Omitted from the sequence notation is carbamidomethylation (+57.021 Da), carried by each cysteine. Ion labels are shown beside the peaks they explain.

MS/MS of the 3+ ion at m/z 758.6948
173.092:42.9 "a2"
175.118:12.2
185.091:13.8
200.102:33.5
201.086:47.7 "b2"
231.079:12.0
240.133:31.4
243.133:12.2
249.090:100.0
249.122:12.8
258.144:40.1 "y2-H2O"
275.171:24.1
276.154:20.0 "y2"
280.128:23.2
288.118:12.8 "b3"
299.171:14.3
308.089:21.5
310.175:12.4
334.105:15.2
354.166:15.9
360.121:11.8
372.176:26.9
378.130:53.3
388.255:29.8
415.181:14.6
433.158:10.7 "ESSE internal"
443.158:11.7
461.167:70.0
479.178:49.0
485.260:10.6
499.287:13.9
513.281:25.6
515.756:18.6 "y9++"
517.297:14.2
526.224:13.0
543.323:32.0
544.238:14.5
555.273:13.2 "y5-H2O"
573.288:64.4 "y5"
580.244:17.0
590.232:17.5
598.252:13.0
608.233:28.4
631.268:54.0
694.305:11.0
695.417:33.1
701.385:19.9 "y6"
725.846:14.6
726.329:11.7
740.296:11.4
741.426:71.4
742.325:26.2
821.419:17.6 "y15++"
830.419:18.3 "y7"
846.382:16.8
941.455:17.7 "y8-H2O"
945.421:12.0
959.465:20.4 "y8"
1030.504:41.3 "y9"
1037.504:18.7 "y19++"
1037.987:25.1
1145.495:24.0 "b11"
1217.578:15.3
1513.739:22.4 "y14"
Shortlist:
- AESSEEKPASEVAEEKPAEEK | 0.99
Mods: none
Calculated mass: 2273.0547 Da
Precursor mass error: +3.5 ppm
Backbone bonds with an ion: 11 of 20
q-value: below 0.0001
Taxon: Danio rerio
Order not fixed by the main ion series: A1-E2, S4-E6, P8-E11, P17-E19, E20-K21

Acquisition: Organism(s): Danio rerio. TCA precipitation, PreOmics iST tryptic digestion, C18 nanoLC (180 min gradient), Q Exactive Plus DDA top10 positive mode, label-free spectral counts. Sample conditions: material: whole brain homogenate. Enzyme used for proteolysis: trypsin.